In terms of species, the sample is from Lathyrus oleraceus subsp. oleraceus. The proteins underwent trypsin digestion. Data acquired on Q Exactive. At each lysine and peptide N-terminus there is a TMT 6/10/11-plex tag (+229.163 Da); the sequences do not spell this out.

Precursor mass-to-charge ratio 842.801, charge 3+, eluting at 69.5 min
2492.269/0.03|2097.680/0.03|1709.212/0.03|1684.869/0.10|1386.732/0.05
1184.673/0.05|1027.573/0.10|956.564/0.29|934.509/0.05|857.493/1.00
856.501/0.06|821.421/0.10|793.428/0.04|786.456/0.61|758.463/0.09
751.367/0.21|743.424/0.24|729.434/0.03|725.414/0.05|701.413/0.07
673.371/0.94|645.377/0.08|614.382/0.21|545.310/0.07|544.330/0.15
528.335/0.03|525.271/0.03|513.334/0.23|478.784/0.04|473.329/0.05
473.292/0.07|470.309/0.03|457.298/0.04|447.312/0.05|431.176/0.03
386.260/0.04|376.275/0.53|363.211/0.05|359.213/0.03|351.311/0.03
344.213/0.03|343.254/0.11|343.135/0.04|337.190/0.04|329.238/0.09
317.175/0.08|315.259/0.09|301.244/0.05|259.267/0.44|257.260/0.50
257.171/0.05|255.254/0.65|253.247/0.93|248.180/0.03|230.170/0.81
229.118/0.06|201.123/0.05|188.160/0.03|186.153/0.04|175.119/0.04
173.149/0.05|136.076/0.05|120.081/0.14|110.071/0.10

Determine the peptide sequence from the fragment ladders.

For the precursor at m/z 842.801 in charge state 3+, the neutral mass is 2525.381 Da.

y ladder, starting at 19.018 for water plus a proton, read from the C-terminus:
y1 376.275: +357.257 = K(+229.16)
y2 513.334: +137.059 = H
y3 614.382: +101.048 = T
y4 743.424: +129.042 = E
y5 856.501: +113.077 = L/I
y7 1027.573: +171.072 = perhaps G + N (order unknown)
Delta (MH+ - last y): 1498.82 = a gap, not read here

Start at 1.007 (a proton) and follow the b series from the N-terminus:
b1 329.238: +328.231 = V with the terminal +229.16
b2 386.260: +57.022 = G
b3 473.292: +87.032 = S
b4 544.330: +71.038 = A
b5 673.371: +129.041 = E
b6 786.456: +113.085 = L/I
b7 857.493: +71.037 = A
b8 956.564: +99.071 = V
b10 1184.673: +228.109 = perhaps D + L/I, or E + V, or M + P (order unknown)
b12 1386.732: +202.059 = perhaps A + M, or C + V, or D + S (order unknown)

Between the cleavages of b 1386.732 and y 1027.573, by the precursor mass: 113.09 = L/I

The steps fix VGSAELAV[228.109 Da][202.059 Da]L[171.072 Da]LETHK, where a mass stands for residues that they leave open. Leu and Ile weigh the same, so both are written L.

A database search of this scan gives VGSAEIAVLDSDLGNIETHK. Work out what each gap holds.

Gap 228.109 -> LD (228.111)
Gap 202.059 -> SD (202.059)
Gap 171.072 -> GN (171.064)
Its calculated mass is 2525.374 Da, and the precursor gives 2525.381.

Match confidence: secure
Fragment assignments: 110.071 [immonium H], 201.123 [int(LD-CO)], 229.118 [int(LD)], 230.170 [tag ion], 257.171 [y2++], 301.244 [a1], 329.238 [b1], 363.211 [y4-H2O++], 376.275 [y1], 386.260 [b2], 431.176 [int(LDSD)], 473.292 [b3], 513.334 [y2], 544.330 [b4], 614.382 [y3], 645.377 [a5], 673.371 [b5], 725.414 [y4-H2O], 743.424 [y4], 758.463 [a6], 786.456 [b6], 856.501 [y5], 857.493 [b7], 956.564 [b8], 1027.573 [y7], 1184.673 [b10], 1386.732 [b12]